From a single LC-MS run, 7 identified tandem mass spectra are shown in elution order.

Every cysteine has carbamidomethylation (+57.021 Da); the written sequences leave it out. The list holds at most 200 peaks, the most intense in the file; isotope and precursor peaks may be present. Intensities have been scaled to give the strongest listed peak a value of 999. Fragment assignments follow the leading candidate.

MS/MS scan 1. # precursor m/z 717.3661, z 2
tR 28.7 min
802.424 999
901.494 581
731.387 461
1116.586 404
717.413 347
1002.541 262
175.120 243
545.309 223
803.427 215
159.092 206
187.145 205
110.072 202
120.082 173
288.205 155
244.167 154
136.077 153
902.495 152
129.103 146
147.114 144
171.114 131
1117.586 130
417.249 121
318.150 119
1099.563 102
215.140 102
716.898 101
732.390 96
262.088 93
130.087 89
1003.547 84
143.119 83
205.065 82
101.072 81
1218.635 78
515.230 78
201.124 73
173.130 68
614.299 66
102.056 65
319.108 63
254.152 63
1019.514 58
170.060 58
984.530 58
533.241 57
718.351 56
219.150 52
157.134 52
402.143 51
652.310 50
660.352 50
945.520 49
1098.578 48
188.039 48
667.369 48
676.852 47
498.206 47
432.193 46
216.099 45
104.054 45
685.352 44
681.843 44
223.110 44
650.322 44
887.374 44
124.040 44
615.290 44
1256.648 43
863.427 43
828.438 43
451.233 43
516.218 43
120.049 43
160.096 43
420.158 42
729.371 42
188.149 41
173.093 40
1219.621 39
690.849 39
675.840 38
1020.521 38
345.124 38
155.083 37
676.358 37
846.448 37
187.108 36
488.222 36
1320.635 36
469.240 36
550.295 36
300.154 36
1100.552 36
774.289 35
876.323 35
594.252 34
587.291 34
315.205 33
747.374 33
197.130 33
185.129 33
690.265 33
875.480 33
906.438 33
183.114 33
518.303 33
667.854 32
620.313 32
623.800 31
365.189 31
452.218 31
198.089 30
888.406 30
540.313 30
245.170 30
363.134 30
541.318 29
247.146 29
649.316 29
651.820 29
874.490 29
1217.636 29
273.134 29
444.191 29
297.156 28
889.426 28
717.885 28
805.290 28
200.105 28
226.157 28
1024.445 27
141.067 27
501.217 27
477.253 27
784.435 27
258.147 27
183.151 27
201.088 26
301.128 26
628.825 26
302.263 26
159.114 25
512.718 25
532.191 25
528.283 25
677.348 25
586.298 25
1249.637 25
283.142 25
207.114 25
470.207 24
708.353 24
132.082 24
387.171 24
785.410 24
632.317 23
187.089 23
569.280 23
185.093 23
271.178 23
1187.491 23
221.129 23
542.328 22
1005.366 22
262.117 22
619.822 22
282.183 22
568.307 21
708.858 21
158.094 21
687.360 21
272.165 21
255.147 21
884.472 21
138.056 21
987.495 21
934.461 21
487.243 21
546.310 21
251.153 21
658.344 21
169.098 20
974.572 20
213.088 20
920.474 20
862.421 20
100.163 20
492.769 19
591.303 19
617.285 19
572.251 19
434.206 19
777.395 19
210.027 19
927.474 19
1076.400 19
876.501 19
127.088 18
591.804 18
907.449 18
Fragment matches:
802.424 → y6
901.494 → y7
731.387 → y5
1116.586 → y9
1002.541 → y8
175.120 → y1
545.309 → y4
803.427 → y6 isotope
159.092 → immonium W
288.205 → y2
902.495 → y7 isotope
171.114 → b2
1117.586 → y9 isotope
417.249 → y3
318.150 → b3
1099.563 → y9-NH3
732.390 → y5 isotope
262.088 → internal-M(ox)N
1003.547 → y8 isotope
143.119 → a2
205.065 → internal-GM(ox)
101.072 → immonium Q
515.230 → b5-H2O
201.124 → internal-TV
173.130 → internal-TV-CO
614.299 → b6-H2O
102.056 → immonium E
319.108 → internal-GM(ox)N
254.152 → b3-CH4SO
984.530 → y8-H2O
533.241 → b5
652.310 → y11-NH3 2+
1098.578 → y9-H2O
432.193 → b4
216.099 → internal-NT
104.054 → immonium M
615.290 → b6-NH3
1256.648 → y11-CH4SO
516.218 → b5-NH3
160.096 → immonium W isotope
420.158 → internal-GM(ox)NT
345.124 → internal-M(ox)NT-H2O
1320.635 → y11
469.240 → b5-CH4SO
183.114 → internal-TV-H2O
623.800 → y10-NH3 2+
198.089 → internal-NT-H2O
363.134 → internal-M(ox)NT
651.820 → y11-H2O 2+
444.191 → internal-WQE
889.426 → b8
528.283 → y4-NH3
632.317 → b6
271.178 → y2-NH3
158.094 → y1-NH3
884.472 → y7-NH3
546.310 → y4 isotope
492.769 → y8-H2O 2+
Top candidate: LGM(ox)NTVAWQEIR
Estimated probability: 99%
Formula: C62H100N18O19S; Calculated monoisotopic mass: 1432.7133 Da; Precursor neutral mass: 1432.718 Da

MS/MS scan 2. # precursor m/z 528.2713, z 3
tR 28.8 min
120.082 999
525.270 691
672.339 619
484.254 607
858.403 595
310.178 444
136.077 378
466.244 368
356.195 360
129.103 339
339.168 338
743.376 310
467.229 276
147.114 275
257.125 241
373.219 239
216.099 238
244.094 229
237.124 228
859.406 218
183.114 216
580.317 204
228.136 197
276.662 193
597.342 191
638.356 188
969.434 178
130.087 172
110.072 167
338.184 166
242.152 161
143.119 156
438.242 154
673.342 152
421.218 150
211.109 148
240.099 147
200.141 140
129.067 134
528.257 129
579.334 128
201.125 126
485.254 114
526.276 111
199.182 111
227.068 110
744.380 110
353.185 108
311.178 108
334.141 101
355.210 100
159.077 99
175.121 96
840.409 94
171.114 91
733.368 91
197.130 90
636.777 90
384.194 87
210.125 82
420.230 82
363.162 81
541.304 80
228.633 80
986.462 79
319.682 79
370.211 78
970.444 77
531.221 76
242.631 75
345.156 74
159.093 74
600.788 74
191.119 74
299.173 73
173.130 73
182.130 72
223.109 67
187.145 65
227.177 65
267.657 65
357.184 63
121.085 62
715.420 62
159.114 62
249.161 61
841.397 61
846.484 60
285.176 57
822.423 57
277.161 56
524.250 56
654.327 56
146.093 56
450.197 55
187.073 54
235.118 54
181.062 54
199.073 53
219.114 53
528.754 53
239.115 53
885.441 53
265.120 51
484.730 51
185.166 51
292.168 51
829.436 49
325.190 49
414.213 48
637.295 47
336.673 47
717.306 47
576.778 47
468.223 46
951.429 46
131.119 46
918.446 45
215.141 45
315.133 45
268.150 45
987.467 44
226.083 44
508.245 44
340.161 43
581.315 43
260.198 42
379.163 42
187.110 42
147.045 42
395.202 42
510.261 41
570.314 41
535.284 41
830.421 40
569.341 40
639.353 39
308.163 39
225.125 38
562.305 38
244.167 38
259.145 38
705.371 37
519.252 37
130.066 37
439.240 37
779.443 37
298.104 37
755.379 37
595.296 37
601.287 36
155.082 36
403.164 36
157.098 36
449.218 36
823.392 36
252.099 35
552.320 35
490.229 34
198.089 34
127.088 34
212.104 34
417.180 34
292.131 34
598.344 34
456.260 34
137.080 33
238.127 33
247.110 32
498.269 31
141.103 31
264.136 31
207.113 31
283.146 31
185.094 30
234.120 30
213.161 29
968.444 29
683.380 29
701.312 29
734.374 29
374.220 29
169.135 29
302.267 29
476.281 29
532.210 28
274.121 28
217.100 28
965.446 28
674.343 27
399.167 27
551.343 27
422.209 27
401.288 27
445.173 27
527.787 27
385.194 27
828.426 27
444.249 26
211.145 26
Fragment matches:
120.082 → immonium F
525.270 → y4
672.339 → y5
484.254 → b4
858.403 → y7
310.178 → y2
136.077 → immonium Y
466.244 → b4-H2O
356.195 → b3
129.103 → y1-H2O
339.168 → b3-NH3
743.376 → y6
467.229 → b4-NH3
147.114 → y1
257.125 → internal-QQ
216.099 → internal-SQ
244.094 → internal-QD
859.406 → y7 isotope
580.317 → b5-NH3
228.136 → b2
597.342 → b5
969.434 → y8-NH3
130.087 → y1-NH3
338.184 → b3-H2O
242.152 → internal-QL
673.342 → y5 isotope
211.109 → b2-NH3
200.141 → a2
579.334 → b5-H2O
485.254 → b4 isotope
526.276 → y4 isotope
744.380 → y6 isotope
311.178 → y2 isotope
334.141 → internal-DAF
159.077 → internal-DA-CO
210.125 → b2-H2O
986.462 → y8
370.211 → internal-QQL
970.444 → y8-NH3 isotope
191.119 → internal-AF-CO
121.085 → immonium F isotope
654.327 → y5-H2O
187.073 → internal-DA
219.114 → internal-AF
484.730 → y8-H2O 2+
292.168 → y2-H2O
336.673 → y5 2+
315.133 → internal-QDA
987.467 → y8 isotope
508.245 → y4-NH3
581.315 → b5-NH3 isotope
379.163 → internal-SQY
569.341 → a5
823.392 → b7-NH3
198.089 → internal-SQ-H2O
292.131 → internal-QY
598.344 → b5 isotope
456.260 → a4
137.080 → immonium Y isotope
498.269 → internal-QQLQ
264.136 → internal-QY-CO
968.444 → y8-H2O
217.100 → internal-SQ isotope
674.343 → y5 2nd isotope
Top candidate: QVQQLQDAFSQYK
Estimated probability: 99%
Formula: C70H107N19O23; Calculated monoisotopic mass: 1581.7787 Da; Precursor neutral mass: 1581.792 Da

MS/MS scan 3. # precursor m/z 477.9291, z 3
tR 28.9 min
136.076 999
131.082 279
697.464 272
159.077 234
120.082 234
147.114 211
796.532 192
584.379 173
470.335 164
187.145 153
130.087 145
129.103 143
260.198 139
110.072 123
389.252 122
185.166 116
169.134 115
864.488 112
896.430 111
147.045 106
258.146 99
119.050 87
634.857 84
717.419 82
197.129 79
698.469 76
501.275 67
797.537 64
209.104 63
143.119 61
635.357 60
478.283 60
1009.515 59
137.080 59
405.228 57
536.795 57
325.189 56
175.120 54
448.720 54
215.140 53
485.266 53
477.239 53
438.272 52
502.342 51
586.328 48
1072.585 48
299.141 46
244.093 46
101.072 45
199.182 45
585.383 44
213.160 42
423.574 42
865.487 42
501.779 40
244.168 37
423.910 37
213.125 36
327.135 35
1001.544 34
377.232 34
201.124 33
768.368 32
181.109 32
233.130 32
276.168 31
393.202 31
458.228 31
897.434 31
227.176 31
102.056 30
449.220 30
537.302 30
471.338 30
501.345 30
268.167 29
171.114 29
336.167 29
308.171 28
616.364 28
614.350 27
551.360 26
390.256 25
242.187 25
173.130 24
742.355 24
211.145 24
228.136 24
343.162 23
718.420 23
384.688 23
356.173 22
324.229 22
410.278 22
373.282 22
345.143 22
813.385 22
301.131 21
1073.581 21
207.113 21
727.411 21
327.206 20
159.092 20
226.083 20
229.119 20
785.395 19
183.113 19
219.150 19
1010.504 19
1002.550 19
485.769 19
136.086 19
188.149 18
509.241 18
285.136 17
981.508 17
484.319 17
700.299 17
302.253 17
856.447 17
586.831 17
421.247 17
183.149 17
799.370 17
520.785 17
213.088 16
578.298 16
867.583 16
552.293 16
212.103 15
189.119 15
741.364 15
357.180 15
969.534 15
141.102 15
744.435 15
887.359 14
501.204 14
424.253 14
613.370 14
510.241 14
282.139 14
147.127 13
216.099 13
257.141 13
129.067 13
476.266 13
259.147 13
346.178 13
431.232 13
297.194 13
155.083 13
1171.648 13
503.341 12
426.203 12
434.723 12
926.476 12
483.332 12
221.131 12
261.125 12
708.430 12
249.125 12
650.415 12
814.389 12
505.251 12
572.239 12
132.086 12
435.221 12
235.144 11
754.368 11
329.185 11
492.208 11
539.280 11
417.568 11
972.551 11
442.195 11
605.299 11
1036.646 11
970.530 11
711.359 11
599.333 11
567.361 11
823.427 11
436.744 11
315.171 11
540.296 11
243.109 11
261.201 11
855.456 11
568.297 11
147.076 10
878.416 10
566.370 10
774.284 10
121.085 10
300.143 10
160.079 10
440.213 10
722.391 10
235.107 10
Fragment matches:
136.076 → immonium Y
120.082 → immonium F
147.114 → y1
187.145 → y3 2+
130.087 → y1-NH3
129.103 → y1-H2O
260.198 → y2
110.072 → immonium H
864.488 → y7
634.857 → y11 2+
717.419 → y6
501.275 → y8 2+
635.357 → y11 2+ isotope
137.080 → immonium Y isotope
405.228 → internal-PVAH
536.795 → y9 2+
586.328 → y10 2+
1072.585 → y9
101.072 → immonium Q
423.574 → y11 3+
865.487 → y7 isotope
501.779 → y8 2+ isotope
423.910 → y11 3+ isotope
1001.544 → y8
233.130 → a2
458.228 → internal-TDQI
501.345 → y4
268.167 → internal-PVA
308.171 → internal-VAH
616.364 → y5
242.187 → y2-H2O
718.420 → y6 isotope
356.173 → internal-AHF
373.282 → y3
345.143 → internal-TDQ
1073.581 → y9 isotope
1002.550 → y8 isotope
484.319 → y4-NH3
586.831 → y10 2+ isotope
552.293 → internal-PVAHF
357.180 → internal-DQI
431.232 → b4
1171.648 → y10
483.332 → y4-H2O
261.125 → b2
492.208 → internal-FTDQ
261.201 → y2 isotope
121.085 → immonium F isotope
Top candidate: YPVAHFTDQILK
Estimated probability: 99%
Formula: C68H102N16O18; Calculated monoisotopic mass: 1430.7558 Da; Precursor neutral mass: 1430.765 Da

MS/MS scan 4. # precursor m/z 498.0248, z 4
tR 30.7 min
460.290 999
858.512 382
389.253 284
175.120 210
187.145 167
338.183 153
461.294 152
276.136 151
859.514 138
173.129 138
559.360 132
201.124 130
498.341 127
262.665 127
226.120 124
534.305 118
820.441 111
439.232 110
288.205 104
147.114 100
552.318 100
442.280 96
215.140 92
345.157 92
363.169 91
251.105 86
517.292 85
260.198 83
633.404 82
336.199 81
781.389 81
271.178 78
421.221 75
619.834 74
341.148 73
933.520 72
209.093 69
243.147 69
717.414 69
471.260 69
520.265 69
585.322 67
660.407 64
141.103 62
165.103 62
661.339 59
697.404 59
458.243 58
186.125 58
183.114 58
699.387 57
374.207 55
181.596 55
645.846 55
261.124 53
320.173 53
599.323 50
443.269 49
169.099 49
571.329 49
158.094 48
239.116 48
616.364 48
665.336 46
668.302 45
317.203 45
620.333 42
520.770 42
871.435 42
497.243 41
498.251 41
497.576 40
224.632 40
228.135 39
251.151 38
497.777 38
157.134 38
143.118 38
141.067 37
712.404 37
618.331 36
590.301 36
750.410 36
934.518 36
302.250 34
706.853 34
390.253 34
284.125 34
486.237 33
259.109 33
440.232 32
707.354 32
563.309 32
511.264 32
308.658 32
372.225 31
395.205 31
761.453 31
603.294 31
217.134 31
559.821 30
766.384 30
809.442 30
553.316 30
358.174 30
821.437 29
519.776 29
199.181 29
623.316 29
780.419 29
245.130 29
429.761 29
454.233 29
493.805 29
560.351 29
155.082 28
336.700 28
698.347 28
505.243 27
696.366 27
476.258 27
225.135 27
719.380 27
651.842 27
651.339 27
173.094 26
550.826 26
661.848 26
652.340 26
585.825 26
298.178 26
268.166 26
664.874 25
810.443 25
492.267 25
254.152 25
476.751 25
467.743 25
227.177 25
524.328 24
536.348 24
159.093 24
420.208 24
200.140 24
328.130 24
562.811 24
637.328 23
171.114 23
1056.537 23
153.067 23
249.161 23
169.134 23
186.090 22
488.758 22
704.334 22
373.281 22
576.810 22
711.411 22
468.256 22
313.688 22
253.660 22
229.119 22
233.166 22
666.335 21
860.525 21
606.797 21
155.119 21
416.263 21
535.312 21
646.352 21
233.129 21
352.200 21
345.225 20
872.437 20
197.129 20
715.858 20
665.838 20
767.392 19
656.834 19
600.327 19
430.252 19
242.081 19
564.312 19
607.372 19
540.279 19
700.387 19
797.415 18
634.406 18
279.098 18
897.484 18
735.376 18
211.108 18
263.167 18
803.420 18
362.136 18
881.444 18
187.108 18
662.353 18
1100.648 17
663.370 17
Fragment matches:
858.512 → y8
187.145 → y3 2+
276.136 → b2
859.514 → y8 isotope
147.114 → y1
345.157 → b3-H2O
363.169 → b3
260.198 → y2
633.404 → y5
661.339 → b6
458.243 → b4-H2O
616.364 → y5-NH3
317.203 → y5 2+
871.435 → b8-H2O
590.301 → b5
259.109 → b2-NH3
761.453 → y7
429.761 → y8 2+
493.805 → y9 2+
476.258 → b4
550.826 → y10 2+
664.874 → y12 2+
536.348 → y4
373.281 → y3
872.437 → b8-H2O isotope
607.372 → y11 2+
634.406 → y5 isotope
1100.648 → y10
Top candidate: FQSLNADINKPGAPYILK
Estimated probability: 90%
Formula: C92H145N23O26; Calculated monoisotopic mass: 1988.0731 Da; Precursor neutral mass: 1988.070 Da

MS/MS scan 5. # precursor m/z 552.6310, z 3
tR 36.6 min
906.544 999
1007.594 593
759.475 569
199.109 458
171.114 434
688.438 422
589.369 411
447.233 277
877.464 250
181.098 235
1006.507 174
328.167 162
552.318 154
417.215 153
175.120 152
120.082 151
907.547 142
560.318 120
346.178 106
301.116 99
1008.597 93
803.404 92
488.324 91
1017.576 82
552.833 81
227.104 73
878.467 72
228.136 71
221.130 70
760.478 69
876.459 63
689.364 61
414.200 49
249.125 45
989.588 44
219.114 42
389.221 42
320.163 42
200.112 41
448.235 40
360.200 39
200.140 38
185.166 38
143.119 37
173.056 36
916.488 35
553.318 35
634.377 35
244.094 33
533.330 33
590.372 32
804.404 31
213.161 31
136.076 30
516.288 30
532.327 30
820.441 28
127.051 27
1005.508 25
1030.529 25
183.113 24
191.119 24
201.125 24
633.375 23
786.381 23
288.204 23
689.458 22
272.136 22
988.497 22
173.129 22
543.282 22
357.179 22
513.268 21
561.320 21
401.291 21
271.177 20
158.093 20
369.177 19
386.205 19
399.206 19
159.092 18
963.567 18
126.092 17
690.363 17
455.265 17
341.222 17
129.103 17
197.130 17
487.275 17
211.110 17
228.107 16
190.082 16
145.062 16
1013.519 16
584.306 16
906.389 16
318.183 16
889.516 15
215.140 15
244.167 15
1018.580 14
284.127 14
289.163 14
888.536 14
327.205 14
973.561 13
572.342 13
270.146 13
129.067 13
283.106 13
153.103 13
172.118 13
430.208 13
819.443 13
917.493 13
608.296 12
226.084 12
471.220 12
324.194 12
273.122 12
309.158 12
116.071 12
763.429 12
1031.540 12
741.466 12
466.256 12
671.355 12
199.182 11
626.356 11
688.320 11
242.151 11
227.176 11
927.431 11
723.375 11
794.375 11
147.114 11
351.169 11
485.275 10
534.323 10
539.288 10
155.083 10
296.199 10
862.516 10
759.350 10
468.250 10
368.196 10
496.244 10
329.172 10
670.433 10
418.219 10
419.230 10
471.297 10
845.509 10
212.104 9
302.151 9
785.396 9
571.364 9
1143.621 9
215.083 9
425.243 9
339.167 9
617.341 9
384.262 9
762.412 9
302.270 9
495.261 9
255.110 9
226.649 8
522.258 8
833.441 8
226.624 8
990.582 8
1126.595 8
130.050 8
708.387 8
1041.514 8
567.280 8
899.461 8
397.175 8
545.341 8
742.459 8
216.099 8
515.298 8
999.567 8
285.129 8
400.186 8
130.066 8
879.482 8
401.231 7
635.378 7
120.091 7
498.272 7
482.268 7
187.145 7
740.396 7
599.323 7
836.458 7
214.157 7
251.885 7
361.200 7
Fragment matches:
447.233 → y4
175.120 → y1
560.318 → y5
301.116 → b3
803.404 → y7
689.364 → y6
414.200 → b4
448.235 → y4 isotope
360.200 → y3
173.056 → b2
916.488 → y8
804.404 → y7 isotope
1030.529 → y9
786.381 → y7-NH3
272.136 → y2-NH3
513.268 → b5
561.320 → y5 isotope
158.093 → y1-NH3
386.205 → a4
690.363 → y6 isotope
145.062 → a2
289.163 → y2
283.106 → b3-H2O
430.208 → y4-NH3
917.493 → y8 isotope
273.122 → a3
1031.540 → y9 isotope
671.355 → y6-H2O
626.356 → b6
723.375 → b7-NH3
485.275 → a5
496.244 → b5-NH3
785.396 → y7-H2O
1143.621 → y10
495.261 → b5-H2O
1126.595 → y10-NH3
899.461 → y8-NH3
397.175 → b4-NH3
740.396 → b7
836.458 → b8-NH3
361.200 → y3 isotope
Top candidate: GDQLVLNLNEISANR
Estimated probability: 90%
Formula: C69H118N22O25; Calculated monoisotopic mass: 1654.8638 Da; Precursor neutral mass: 1654.871 Da

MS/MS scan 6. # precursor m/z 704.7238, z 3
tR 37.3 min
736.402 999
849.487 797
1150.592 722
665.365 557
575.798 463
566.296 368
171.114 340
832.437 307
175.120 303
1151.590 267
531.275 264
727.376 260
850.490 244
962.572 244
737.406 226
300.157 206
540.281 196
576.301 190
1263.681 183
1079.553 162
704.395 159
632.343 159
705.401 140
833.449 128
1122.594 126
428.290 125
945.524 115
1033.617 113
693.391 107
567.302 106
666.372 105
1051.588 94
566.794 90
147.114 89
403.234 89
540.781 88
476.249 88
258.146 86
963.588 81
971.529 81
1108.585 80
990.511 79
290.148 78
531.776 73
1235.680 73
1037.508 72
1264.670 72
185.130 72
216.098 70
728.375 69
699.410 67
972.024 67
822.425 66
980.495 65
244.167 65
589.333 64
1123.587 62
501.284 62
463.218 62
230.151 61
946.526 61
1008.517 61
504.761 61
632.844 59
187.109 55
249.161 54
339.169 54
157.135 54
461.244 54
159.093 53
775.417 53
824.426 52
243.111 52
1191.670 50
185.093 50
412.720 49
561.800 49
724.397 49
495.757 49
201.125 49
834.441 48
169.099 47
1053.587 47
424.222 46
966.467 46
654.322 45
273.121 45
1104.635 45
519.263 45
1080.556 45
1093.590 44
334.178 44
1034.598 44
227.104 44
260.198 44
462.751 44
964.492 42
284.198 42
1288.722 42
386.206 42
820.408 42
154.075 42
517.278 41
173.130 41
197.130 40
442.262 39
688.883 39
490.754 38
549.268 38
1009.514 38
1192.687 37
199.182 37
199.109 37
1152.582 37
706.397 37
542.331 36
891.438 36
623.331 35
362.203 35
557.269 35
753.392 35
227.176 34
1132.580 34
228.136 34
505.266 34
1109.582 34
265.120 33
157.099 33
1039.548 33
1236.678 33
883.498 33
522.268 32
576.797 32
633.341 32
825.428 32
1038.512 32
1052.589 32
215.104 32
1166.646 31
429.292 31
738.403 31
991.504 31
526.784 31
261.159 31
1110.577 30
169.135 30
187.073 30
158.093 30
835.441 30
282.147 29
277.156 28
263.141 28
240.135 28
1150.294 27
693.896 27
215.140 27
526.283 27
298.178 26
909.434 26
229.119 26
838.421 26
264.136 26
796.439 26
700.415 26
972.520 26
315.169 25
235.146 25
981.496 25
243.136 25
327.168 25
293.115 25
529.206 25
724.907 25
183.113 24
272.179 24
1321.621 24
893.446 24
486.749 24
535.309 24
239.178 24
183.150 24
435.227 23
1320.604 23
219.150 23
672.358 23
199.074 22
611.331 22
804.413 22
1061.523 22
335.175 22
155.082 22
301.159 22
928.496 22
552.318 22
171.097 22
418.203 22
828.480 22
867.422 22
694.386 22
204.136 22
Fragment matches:
736.402 → y6
849.487 → y7
1150.592 → b12
665.365 → y5
575.798 → b12 2+
566.296 → y4
171.114 → b2
175.120 → y1
1151.590 → b12 isotope
531.275 → b11-H2O 2+
727.376 → b7
850.490 → y7 isotope
962.572 → y8
737.406 → y6 isotope
540.281 → b11 2+
576.301 → b12 2+ isotope
1263.681 → b13
1079.553 → b11
632.343 → b13 2+
1122.594 → a12
1033.617 → y9
693.391 → y13 2+
567.302 → y4 isotope
666.372 → y5 isotope
403.234 → y3
540.781 → b11 2+ isotope
258.146 → b3
971.529 → y18 2+
990.511 → b10-H2O
290.148 → y2
531.776 → b11-H2O 2+ isotope
1235.680 → a13
185.130 → internal-AI
728.375 → b7 isotope
972.024 → y18 2+ isotope
1123.587 → a12 isotope
501.284 → b5
230.151 → a3
1008.517 → b10
504.761 → b10 2+
632.844 → b13 2+ isotope
249.161 → internal-YL-CO
157.135 → internal-AI-CO
461.244 → b9 2+
824.426 → b8
1191.670 → y11
185.093 → internal-PS
412.720 → b8 2+
724.397 → b15 2+
495.757 → b10-H2O 2+
201.125 → internal-IS
424.222 → internal-PPSAA
273.121 → y2-NH3
1104.635 → y10
1080.556 → b11 isotope
334.178 → internal-AVY
227.104 → internal-PE
284.198 → internal-LAV
1288.722 → y12
386.206 → y3-NH3
173.130 → internal-IS-CO
688.883 → b14 2+
549.268 → y4-NH3
1009.514 → b10 isotope
199.182 → internal-IL-CO
199.109 → internal-PE-CO
623.331 → b13-H2O 2+
227.176 → internal-IL
1132.580 → b12-H2O
505.266 → b10 2+ isotope
157.099 → internal-PS-CO
1236.678 → a13 isotope
633.341 → b13 2+ 2nd isotope
825.428 → b8 isotope
738.403 → y6 2nd isotope
158.093 → y1-NH3
282.147 → internal-PPS
277.156 → internal-YL
263.141 → internal-VY
240.135 → b3-H2O
693.896 → y13 2+ isotope
229.119 → internal-LD
264.136 → internal-PPS-H2O
796.439 → a8
972.520 → y18 2+ 2nd isotope
235.146 → internal-VY-CO
327.168 → b4-H2O
183.113 → internal-IS-H2O
Top candidate: GISSRPEPPSAAILAVYLDR
Estimated probability: 99%
Formula: C94H154N26O29; Calculated monoisotopic mass: 2111.1375 Da; Precursor neutral mass: 2111.150 Da

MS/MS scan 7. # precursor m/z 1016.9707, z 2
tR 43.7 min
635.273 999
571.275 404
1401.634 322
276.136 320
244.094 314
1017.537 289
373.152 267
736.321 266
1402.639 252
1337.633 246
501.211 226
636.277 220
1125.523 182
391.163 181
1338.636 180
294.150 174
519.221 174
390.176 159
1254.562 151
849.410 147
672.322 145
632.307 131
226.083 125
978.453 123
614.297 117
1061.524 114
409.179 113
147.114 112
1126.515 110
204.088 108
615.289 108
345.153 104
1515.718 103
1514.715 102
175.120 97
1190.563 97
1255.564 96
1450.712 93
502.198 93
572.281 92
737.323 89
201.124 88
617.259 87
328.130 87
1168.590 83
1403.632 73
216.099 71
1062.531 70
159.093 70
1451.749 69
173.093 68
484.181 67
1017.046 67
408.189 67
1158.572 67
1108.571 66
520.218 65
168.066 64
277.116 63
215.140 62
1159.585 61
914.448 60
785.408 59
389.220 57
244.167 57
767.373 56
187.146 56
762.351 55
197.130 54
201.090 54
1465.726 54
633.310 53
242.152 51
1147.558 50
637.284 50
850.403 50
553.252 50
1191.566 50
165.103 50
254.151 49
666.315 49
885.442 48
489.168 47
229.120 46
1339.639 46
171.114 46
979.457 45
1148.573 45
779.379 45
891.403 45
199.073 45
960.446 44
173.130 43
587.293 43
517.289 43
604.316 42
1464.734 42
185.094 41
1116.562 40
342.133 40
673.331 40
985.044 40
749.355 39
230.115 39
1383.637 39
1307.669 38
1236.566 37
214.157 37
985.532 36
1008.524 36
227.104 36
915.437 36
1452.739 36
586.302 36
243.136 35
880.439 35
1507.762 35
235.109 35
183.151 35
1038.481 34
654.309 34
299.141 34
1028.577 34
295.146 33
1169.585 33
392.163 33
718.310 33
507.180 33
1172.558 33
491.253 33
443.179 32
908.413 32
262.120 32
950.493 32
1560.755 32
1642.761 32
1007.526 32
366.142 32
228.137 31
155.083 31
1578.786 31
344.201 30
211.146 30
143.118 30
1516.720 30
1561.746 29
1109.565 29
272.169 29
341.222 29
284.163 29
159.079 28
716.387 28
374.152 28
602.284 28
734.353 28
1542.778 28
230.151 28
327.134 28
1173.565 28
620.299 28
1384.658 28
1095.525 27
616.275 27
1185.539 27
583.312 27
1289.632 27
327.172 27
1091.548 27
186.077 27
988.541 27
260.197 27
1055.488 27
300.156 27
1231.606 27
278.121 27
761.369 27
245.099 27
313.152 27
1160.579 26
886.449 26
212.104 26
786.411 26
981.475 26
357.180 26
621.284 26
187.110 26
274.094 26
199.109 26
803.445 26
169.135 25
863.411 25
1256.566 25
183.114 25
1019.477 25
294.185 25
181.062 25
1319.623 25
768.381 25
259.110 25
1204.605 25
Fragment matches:
635.273 → y5
571.275 → y5-CH4SO
1401.634 → y11
276.136 → internal-FQ
244.094 → b2
373.152 → b3-H2O
736.321 → y6
1402.639 → y11 isotope
1337.633 → y11-CH4SO
501.211 → b4-H2O
636.277 → y5 isotope
1125.523 → y9
391.163 → b3
1338.636 → y11-CH4SO isotope
294.150 → y2
519.221 → b4
1254.562 → y10
849.410 → y7
672.322 → y6-CH4SO
632.307 → b5
226.083 → b2-H2O
978.453 → y8
614.297 → b5-H2O
1061.524 → y9-CH4SO
409.179 → y3
147.114 → y1
1515.718 → y12 isotope
1514.715 → y12
1190.563 → y10-CH4SO
1255.564 → y10 isotope
1450.712 → y12-CH4SO
502.198 → b4-NH3
572.281 → y5-CH4SO isotope
737.323 → y6 isotope
617.259 → y5-H2O
1403.632 → y11 2nd isotope
216.099 → a2
1062.531 → y9-CH4SO isotope
215.140 → internal-LT
914.448 → y8-CH4SO
785.408 → y7-CH4SO
389.220 → internal-FQI
187.146 → internal-LT-CO
762.351 → b6-NH3
197.130 → internal-LT-H2O
633.310 → b5 isotope
242.152 → internal-QI
637.284 → y5 2nd isotope
1191.566 → y10-CH4SO isotope
489.168 → internal-PEDM(ox)
1339.639 → y11-CH4SO 2nd isotope
171.114 → internal-TP-CO
979.457 → y8 isotope
779.379 → b6
960.446 → y8-H2O
604.316 → a5
342.133 → internal-PED
673.331 → y6-CH4SO isotope
749.355 → y12-NH3 2+
214.157 → internal-QI-CO
227.104 → internal-PE
243.136 → internal-EL
392.163 → b3 isotope
718.310 → y6-H2O
491.253 → internal-FELT
443.179 → internal-TPED
908.413 → b7
262.120 → internal-NF
1642.761 → y13
1578.786 → y13-CH4SO
1516.720 → y12 2nd isotope
374.152 → b3-H2O isotope
230.151 → y2-CH4SO
1055.488 → b8
761.369 → b6-H2O
245.099 → b2 isotope
786.411 → y7-CH4SO isotope
199.109 → internal-TP
1256.566 → y10 2nd isotope
Top candidate: ENFQIFEFELTPEDM(ox)K
Estimated probability: 99%
Formula: C92H133N19O31S; Calculated monoisotopic mass: 2031.9136 Da; Precursor neutral mass: 2031.927 Da

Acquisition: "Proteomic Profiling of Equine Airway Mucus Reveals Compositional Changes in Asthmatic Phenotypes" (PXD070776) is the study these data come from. Sample source (organism): Equus caballus. Recorded for this sample: material: airway mucus from bronchoalveolar lavage fluid; extract: Alcian Blue precipitated mucus pellet, FASP tryptic digest. Digestion was done with trypsin. Fragment spectra were generated by HCD and measured on Q Exactive HF.